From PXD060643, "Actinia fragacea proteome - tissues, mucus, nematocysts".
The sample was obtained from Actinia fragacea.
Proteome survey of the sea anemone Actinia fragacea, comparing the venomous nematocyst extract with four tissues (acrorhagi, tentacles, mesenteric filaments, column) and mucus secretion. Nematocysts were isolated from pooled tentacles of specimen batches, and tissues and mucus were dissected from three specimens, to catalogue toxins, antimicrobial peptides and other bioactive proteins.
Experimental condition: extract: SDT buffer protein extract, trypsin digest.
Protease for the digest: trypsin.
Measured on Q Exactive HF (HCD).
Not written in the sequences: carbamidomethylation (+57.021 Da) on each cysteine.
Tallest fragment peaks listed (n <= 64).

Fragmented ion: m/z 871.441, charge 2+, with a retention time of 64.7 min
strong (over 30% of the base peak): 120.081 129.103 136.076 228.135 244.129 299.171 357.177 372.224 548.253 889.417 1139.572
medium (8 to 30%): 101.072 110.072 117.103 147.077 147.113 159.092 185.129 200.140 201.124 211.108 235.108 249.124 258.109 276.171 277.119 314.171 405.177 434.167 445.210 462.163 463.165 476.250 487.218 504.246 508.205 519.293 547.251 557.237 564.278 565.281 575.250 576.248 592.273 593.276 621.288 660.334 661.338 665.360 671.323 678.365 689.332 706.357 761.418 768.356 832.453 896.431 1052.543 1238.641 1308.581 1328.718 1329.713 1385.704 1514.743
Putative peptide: VQEFVSGYAEIFKPQ (secure, 99%)
PTMs: none
Cleavages seen: 11 of 14
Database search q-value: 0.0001
Protein: phosphoenolpyruvate carboxykinase (GTP) (LOC116303070, A0A6P8IMW7)
Precursor neutral mass: 1740.867 Da
Peptide ends: one end was not made by the enzyme
Order taken from the database: V1-Q2, G7-Y8, E10-I11
Matched peaks:
m/z 147.077: y1
m/z 244.129: y2
m/z 372.224: y3
m/z 519.293: y4
m/z 761.418: y6
m/z 832.453: y7
m/z 1052.543: y9
m/z 1139.572: y10
m/z 1238.641: y11
m/z 1385.704: y12
m/z 1514.743: y13
m/z 228.135: b2
m/z 357.177: b3
m/z 504.246: b4
m/z 211.108: b2-NH3
m/z 487.218: b4-NH3
m/z 200.140: a2
m/z 476.250: a4
m/z 235.108: int(YA)
m/z 249.124: int(EF-CO)
m/z 258.109: int(QE)
m/z 276.171: int(FK)
m/z 277.119: int(EF)
m/z 314.171: int(AEI)
m/z 405.177: int(QEF)
m/z 101.072: Q immonium
m/z 120.081: F immonium
m/z 136.076: Y immonium